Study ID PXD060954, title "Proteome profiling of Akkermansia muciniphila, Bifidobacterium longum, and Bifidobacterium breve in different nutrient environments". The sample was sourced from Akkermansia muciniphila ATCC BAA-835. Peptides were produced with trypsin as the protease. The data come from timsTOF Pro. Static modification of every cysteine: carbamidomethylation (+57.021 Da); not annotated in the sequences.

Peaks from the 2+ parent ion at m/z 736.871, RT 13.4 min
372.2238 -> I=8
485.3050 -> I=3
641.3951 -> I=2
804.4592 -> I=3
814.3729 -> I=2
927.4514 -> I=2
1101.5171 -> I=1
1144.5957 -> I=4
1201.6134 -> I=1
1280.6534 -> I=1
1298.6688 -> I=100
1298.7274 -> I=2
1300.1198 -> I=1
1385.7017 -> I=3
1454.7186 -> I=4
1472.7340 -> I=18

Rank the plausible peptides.
SSPGPNEYGVLPQK 0.99

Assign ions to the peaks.
372.2238 is y_3, 485.3050 is y_4, 641.3951 is y_6, 804.4592 is y_7, 1101.5171 is b_11, 1144.5957 is y_10, 1201.6134 is y_11, 1280.6534 is y_12-H2O, 1298.6688 is y_12, 1385.7017 is y_13, 1472.7340 is precursor

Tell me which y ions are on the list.
y3, y4, y6, y7, y10, y11, y12 and y13.